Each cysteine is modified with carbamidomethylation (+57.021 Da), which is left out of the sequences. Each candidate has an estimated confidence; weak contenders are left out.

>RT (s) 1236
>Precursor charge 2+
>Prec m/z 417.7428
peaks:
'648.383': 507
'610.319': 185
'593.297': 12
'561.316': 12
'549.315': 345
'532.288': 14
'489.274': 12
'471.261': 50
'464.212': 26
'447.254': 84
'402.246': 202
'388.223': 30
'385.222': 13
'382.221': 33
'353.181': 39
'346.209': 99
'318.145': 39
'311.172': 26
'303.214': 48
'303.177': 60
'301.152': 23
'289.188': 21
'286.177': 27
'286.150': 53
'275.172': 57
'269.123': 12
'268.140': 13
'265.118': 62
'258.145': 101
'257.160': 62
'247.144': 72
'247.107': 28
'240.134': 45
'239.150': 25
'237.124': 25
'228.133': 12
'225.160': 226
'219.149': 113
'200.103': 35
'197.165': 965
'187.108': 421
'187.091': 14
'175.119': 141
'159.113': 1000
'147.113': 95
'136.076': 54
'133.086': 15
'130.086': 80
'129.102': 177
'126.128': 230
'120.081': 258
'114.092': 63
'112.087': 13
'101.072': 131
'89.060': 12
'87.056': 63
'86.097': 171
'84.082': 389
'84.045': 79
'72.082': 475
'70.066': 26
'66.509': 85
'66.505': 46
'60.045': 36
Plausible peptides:
1) SVVFVQR 90%
Mods: none
Molecular formula: C38H63N11O10
Calculated monoisotopic mass: 833.4759 Da
Matched intensity: 50%
From protein: Lipoprotein (MXAN_0283, Q1DFL0)
Residues: 85-91
Protein's organism: Myxococcus xanthus
Ions assigned: 159.11 a(2), 648.38 y(5), 72.08 immonium V, 187.11 b(2), 549.32 y(4), 120.08 immonium F, 402.25 y(3), 175.12 y(1), 101.07 immonium Q, 219.15 internal VF-28, 84.05 immonium Q-17, 247.14 internal VF, 303.18 y(2), 286.15 y(2)-17, 60.05 a(1), 286.18 b(3), 532.29 y(4)-17, 112.09 immonium R-17, 385.22 y(3)-17, 228.13 internal VQ

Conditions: The sample analysed here came from Myxococcus xanthus DK 1622. Digestion of the proteins employed trypsin. Source instrument: Q Exactive.